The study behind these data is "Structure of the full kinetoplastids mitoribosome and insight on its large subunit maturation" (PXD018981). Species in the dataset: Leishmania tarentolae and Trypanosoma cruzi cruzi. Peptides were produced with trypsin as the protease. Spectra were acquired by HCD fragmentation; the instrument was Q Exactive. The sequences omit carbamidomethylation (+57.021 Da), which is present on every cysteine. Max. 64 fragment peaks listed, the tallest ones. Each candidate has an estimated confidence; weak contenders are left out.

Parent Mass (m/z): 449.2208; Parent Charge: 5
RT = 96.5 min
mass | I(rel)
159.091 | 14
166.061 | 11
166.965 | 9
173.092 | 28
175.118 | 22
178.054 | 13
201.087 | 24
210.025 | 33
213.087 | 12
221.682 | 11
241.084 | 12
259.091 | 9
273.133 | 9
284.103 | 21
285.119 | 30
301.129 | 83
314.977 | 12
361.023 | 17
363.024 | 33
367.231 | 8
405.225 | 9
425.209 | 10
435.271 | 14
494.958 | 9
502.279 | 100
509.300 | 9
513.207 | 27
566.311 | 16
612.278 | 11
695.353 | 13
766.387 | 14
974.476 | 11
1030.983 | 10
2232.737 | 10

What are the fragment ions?
y1 +R (175.118), y3 +LF (435.271), y4 +M (566.311), y5 +E (695.353), y6 +A (766.387), b2 +YH (301.129), b4 +PD (513.207), b5 +V (612.278), a2 (273.133)

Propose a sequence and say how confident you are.
YHPDVAEEAQKAHAEMLFR, 99%